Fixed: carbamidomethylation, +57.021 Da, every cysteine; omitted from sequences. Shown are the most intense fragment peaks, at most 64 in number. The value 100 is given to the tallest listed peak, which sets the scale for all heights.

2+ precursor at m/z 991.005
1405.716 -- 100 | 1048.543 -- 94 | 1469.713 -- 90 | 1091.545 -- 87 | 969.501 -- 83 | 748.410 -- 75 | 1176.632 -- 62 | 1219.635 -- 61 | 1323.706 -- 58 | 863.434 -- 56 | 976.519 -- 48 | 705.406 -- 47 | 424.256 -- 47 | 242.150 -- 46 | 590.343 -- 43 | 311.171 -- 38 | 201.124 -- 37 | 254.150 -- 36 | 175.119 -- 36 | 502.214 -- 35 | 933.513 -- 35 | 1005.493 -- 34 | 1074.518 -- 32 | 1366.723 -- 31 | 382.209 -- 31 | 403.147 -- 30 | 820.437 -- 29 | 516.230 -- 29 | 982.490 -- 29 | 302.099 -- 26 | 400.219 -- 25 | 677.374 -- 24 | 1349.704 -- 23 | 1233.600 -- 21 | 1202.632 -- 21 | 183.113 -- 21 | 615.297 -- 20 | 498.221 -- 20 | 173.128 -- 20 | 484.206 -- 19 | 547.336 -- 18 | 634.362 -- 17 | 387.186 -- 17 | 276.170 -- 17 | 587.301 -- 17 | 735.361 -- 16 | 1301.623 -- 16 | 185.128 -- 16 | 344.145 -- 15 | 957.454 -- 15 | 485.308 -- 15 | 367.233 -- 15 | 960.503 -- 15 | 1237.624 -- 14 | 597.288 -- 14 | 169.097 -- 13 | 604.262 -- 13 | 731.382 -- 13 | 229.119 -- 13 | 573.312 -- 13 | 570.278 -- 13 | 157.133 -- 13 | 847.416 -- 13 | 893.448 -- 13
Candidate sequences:
* VTADDLFKDIDASPK[Carbamyl]FR: 90%
Modified residues: carbamylation on K15 | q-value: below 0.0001 | Residues the ladder does not order: V1-T2, A3-D4, P14-F16
What each peak is: y9 at 1091.545 | y6 at 748.410 | y10 at 1219.635 | y7 at 863.434 | y8 at 976.519 | y4 at 590.343 | b2 at 201.124 | b3-H2O at 254.150 | y1 at 175.119 | b5 at 502.214 | b9 at 1005.493 | y9-NH3 at 1074.518 | y11 at 1366.723 | internal TADD at 403.147 | precursor-NH3²⁺ at 982.490 | internal ADD at 302.099 | y5 at 677.374 | y11-NH3 at 1349.704 | b11 at 1233.600 | y10-NH3 at 1202.632 | b2-H2O at 183.113 | b6 at 615.297 | a2 at 173.128 | b5-H2O at 484.206 | b4 at 387.186 | internal FK at 276.170 | a6 at 587.301 | internal DDL at 344.145 | b6-H2O at 597.288 | y6-NH3 at 731.382 | internal DL at 229.119 | y4-NH3 at 573.312

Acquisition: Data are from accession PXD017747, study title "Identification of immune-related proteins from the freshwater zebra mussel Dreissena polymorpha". Sample origin: Dreissena polymorpha. Digestion protease: trypsin. Instrument for these spectra: Q Exactive HF.